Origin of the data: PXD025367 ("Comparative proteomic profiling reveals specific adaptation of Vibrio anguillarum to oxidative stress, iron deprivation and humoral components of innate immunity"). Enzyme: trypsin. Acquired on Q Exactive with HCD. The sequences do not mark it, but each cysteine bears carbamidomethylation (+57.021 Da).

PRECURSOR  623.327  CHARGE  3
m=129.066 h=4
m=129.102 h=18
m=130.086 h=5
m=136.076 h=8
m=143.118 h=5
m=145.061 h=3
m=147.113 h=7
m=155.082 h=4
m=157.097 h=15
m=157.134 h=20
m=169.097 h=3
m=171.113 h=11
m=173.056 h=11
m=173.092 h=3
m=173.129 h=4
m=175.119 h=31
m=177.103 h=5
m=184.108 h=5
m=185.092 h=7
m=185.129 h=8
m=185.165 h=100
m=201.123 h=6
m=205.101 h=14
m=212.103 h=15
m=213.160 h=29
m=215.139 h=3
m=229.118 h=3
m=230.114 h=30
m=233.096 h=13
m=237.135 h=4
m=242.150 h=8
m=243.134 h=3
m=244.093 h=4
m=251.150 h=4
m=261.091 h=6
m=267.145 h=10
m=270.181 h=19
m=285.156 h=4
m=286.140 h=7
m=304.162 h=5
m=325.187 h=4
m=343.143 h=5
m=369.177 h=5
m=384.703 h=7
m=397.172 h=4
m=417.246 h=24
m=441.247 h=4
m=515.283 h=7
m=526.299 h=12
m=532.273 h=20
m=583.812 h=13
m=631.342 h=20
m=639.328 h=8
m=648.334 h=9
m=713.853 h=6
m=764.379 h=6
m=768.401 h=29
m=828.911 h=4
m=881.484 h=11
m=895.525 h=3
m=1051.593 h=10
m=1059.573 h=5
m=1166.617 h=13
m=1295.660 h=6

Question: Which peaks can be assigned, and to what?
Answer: y1+ +R = 175.119, y2+ +E = 304.162, y3+ +L = 417.246, y4+ +D = 532.273, y5+ +V = 631.342, y6+ +H = 768.401, y6++ = 384.703, y7+ +L = 881.484, y7++ = 441.247, y9+ +GL = 1051.593, y9++ = 526.299, y10+ +N[Deamidated] = 1166.617, y10++ = 583.812, y11+ +E = 1295.660, y11++ = 648.334, y12++ +M = 713.853, y13++ +T = 764.379, b2+ +VL = 213.160, b3+ +G = 270.181, y11-H2O++ = 639.328, a2+ = 185.165, internal GA = 129.066, internal LG-CO = 143.118, internal N[Deamidated]G-CO = 145.061, internal AT-H2O = 155.082, internal LG = 171.113, internal N[Deamidated]G = 173.056, internal AT = 173.092, internal DL-CO = 201.123, internal TM-CO = 205.101, internal GAT-H2O = 212.103, internal LE-CO = 215.139, internal DL = 229.118, internal GAT = 230.114, internal TM = 233.096, internal HV = 237.135, internal LGA = 242.150, internal LE = 243.134, internal LH = 251.150, internal ME = 261.091, internal N[Deamidated]GL = 286.140

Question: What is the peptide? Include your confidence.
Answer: VLGATMEN[Deamidated]GLLHVDLER (99%)

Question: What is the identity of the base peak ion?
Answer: m/z 185.165 is assigned as a2+, that is, the first 2 residues (VL), charge 1+, minus CO.

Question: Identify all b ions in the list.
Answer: b2 and b3.

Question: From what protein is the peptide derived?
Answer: Heat-shock protein Hsp20 (EAY46_12235, A0ABR9Z5V0), residues 107 to 123; the same sequence is also encoded elsewhere (other genes: 1).

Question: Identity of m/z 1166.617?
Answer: The ion observed at m/z 1166.617 is y10+. It represents the last 10 residues (NGLLHVDLER), charge 1+.